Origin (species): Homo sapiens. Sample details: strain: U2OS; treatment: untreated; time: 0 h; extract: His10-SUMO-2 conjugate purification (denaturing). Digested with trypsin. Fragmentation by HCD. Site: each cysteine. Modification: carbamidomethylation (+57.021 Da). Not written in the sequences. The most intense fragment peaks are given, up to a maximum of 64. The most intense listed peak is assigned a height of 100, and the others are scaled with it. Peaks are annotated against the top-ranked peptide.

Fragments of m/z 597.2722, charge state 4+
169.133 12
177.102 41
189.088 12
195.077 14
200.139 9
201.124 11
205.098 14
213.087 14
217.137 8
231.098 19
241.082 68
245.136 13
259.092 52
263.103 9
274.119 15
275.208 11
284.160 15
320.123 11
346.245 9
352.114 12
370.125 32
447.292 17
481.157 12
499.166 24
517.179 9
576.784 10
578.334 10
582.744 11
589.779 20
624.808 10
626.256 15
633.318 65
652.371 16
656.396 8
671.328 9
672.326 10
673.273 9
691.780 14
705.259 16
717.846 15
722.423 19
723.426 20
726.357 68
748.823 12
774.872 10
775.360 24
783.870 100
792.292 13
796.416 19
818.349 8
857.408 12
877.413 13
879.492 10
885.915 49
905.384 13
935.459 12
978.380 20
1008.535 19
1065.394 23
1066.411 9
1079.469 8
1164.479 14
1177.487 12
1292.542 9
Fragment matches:
275.21 → y2+ +KK
346.25 → y3+ +A
447.29 → y4+ +T
578.33 → y5+ +M
633.32 → y11++
726.36 → y12++ +W
783.87 → y13++ +D
857.41 → y14++ +F
885.92 → y15++ +G
259.09 → b2+ +EE
517.18 → b4+ +EE
673.27 → b6+ +VG
624.81 → y11-NH3++
717.85 → y12-NH3++
774.87 → y13-H2O++
775.36 → y13-NH3++
241.08 → b2-H2O+
370.13 → b3-H2O+
499.17 → b4-H2O+
231.10 → a2+
177.10 → internal GF-CO
200.14 → internal AK
205.10 → internal GF
263.10 → internal FD
274.12 → internal WS
320.12 → internal GFD
Best candidate: EEEEVGFDWSDRNTNMTAKK
Probability: 99%
PTMs: none | Mass error: +2.3 ppm | Taxon: Homo sapiens | Precursor neutral mass: 2385.060 Da